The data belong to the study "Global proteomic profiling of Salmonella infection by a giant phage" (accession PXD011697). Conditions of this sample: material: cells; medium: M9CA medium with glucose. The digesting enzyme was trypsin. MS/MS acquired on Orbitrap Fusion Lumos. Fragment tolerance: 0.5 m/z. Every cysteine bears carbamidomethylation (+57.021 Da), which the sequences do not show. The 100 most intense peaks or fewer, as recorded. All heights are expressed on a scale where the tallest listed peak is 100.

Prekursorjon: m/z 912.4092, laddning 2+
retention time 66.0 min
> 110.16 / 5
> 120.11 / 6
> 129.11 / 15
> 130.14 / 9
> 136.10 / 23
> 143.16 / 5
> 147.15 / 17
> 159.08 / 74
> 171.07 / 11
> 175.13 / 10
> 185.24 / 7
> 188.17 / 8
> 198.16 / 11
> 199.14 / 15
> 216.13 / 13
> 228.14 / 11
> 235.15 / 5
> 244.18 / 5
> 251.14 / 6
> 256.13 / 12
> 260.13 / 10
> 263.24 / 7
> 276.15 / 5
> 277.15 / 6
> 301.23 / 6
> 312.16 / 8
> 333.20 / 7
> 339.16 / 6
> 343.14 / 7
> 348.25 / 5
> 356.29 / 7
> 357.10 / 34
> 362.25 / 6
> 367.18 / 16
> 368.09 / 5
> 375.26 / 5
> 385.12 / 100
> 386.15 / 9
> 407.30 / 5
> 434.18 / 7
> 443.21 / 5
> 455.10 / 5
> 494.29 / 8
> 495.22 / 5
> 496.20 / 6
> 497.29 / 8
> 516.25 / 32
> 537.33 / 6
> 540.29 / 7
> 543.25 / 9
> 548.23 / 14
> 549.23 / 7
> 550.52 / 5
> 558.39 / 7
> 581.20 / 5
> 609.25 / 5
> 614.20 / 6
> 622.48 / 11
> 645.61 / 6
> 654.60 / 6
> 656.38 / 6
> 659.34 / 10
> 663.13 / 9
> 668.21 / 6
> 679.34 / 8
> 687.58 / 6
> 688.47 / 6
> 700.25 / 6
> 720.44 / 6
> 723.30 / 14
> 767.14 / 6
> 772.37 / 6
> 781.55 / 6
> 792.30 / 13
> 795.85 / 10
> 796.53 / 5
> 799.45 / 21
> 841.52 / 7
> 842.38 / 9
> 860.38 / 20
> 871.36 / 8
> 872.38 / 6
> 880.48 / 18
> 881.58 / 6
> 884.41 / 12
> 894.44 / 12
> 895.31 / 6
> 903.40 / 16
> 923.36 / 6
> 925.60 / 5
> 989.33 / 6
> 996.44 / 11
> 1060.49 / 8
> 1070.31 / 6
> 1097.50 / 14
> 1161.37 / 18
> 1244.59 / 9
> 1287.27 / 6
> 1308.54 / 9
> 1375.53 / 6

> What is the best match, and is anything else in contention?
[Delta:H(2)C(2)]-DGWMFTAEHTQSM[Oxidation]LK
Certainty: 0.90

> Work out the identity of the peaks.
{"110.16": "H immonium", "120.11": "F immonium", "129.11": "y1-H2O", "147.15": "y1", "159.08": "W immonium", "171.07": "a2", "199.14": "b2", "260.13": "y2", "357.10": "a3", "367.18": "b3-H2O", "368.09": "b3-H2O M+1", "385.12": "b3", "386.15": "b3 M+1", "407.30": "y3", "494.29": "y4", "516.25": "b4", "622.48": "y5", "663.13": "b5", "720.44": "y12^2", "723.30": "y6", "842.38": "y7-H2O or y14^2", "860.38": "y7", "903.40": "p-H2O^2", "989.33": "y8", "1060.49": "y9", "1161.37": "y10", "1308.54": "y11"}

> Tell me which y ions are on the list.
y1, y2, y3, y4, y5, y6, y7, y8, y9, y10, y11 and y12.

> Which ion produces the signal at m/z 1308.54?
That's y11 at m/z 1308.54, in other words the last 11 residues (FTAEHTQSMLK), charge 1+.